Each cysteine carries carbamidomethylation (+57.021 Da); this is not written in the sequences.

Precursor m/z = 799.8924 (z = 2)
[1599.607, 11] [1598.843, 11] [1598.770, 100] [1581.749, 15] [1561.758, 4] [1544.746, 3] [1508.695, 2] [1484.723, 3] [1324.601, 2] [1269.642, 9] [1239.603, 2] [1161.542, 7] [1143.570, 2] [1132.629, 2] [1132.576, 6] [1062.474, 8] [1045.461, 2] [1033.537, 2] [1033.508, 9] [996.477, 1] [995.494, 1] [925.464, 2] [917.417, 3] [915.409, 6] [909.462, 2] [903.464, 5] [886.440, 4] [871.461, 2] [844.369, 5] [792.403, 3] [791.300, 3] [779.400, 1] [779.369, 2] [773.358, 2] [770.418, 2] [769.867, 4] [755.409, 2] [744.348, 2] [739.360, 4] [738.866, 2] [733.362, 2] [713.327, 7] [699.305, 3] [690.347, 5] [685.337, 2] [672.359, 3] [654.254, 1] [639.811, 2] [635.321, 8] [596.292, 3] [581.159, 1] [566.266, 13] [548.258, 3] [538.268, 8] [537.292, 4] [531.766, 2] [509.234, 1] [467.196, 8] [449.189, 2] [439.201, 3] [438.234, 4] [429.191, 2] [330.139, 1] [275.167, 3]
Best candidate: NSQHVFMAFVYQK - almost certain
Mods: none
Calculated mass: 1597.7711 Da
Precursor mass error: -0.6 ppm
Source protein: C1q domain-containing protein (A0A8D0AD57)
Residues: 113-125
Measured neutral mass: 1597.770 Da
Assigned peaks: 275.167 y2, 330.139 b3, 438.234 y3, 439.201 a4, 449.189 b4-H2O, 467.196 b4, 537.292 y4, 538.268 a5, 548.258 b5-H2O, 566.266 b5, 635.321 y10++, 685.337 a6, 713.327 b6, 755.409 y6, 844.369 b7, 886.440 y7, 915.409 b8, 1033.508 y8, 1045.461 b9-NH3, 1062.474 b9, 1132.576 y9, 1161.542 b10, 1269.642 y10, 1324.601 b11, 1484.723 y12, 1598.770 precursor

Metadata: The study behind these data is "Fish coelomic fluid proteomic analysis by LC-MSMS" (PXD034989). Protein digestion was performed with trypsin. Recorded on timsTOF Pro.